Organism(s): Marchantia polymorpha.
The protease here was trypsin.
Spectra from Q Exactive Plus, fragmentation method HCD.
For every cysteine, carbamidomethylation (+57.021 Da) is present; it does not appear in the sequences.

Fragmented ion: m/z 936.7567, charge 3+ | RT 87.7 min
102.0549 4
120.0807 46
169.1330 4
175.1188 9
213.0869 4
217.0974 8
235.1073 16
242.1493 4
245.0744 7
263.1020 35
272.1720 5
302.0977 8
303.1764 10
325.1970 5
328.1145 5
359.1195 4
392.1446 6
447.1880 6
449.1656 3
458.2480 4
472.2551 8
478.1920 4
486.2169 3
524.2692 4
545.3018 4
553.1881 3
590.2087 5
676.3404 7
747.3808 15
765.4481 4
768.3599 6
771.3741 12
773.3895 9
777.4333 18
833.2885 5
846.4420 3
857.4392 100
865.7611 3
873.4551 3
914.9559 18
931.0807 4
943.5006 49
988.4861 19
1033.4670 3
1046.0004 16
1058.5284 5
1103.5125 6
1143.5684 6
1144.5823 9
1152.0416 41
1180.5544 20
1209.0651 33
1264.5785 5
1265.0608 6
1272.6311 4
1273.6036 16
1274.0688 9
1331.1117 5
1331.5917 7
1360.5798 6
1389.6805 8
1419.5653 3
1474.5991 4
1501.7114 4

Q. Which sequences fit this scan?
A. FDEGGPDDFDPARPYADPVAMLEQR
Estimated confidence: very strong

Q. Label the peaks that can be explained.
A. imm E 102.0549, imm F 120.0807, y1 175.1188, int PD 213.0869, a2 235.1073, int DE 245.0744, b2 263.1020, int DEG 302.0977, y2 303.1764, int PAR 325.1970, int PDD 328.1145, int DEGG 359.1195, b3 392.1446, int PYAD 447.1880, b4 449.1656, y8++ 472.2551, y4 545.3018, int PDDFD 590.2087, y5 676.3404, y6 747.3808, y13++ 773.3895, b8 833.2885, y7 846.4420, y15++ 857.4392, y16++ 914.9559, prec-NH3+++ 931.0807, y8 943.5006, y17++ 988.4861, y18++ 1046.0004, y9 1058.5284, y19++ 1103.5125, y20++ 1152.0416, y21++ 1180.5544, y22++ 1209.0651, y23-H2O++ 1264.5785, y23-NH3++ 1265.0608, y12 1389.6805, b13 1419.5653

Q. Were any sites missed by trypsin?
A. Zero.

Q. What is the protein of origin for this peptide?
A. Uncharacterized protein (AXG93_4101s1140, A0A176VC38), residues 8 to 32; it is shared, with other genes numbering 1.

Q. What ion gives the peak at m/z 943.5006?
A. The annotation at m/z 943.5006 is y8, which stands for the last 8 residues (PVAMLEQR), charge 1+.

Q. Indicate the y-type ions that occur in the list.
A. y1, y2, y4, y5, y6, y7, y8, y9, y12, y13, y15, y16, y17, y18, y19, y20, y21 and y22.